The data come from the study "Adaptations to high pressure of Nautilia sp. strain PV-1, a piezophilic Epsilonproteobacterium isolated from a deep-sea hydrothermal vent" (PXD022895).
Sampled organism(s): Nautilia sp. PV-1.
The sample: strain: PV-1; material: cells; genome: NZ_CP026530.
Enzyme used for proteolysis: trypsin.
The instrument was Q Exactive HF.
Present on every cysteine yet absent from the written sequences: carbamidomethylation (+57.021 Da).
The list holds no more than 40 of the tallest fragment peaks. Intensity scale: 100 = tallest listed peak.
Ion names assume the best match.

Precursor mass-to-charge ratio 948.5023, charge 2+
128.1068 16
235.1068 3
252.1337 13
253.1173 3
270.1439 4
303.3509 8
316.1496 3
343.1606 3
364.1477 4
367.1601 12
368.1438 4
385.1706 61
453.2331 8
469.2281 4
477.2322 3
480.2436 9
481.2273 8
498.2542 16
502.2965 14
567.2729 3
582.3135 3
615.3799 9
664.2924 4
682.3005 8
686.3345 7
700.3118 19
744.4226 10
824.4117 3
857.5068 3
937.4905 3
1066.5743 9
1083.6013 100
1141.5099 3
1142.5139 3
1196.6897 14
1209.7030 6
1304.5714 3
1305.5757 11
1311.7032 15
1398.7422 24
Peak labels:
1083.6013 y9
385.1706 b3
1398.7422 y12
700.3118 b6
128.1068 a1
498.2542 b4
1311.7032 y11
502.2965 y4
1196.6897 y10
252.1337 b2-H2O
367.1601 b3-H2O
744.4226 y6
1066.5743 y9-NH3
480.2436 b4-H2O
615.3799 y5
682.3005 b6-H2O
481.2273 b4-NH3
469.2281 int. PEIE
270.1439 b2
368.1438 b3-NH3
567.2729 b5-H2O
253.1173 b2-NH3
343.1606 int. NDL
582.3135 int. PEIEL
857.5068 y7
316.1496 int. DLS
Call: (+42.01)-INDLSDLPEIELNQIK
Probability correct: 80%
Close rivals: something else - 20%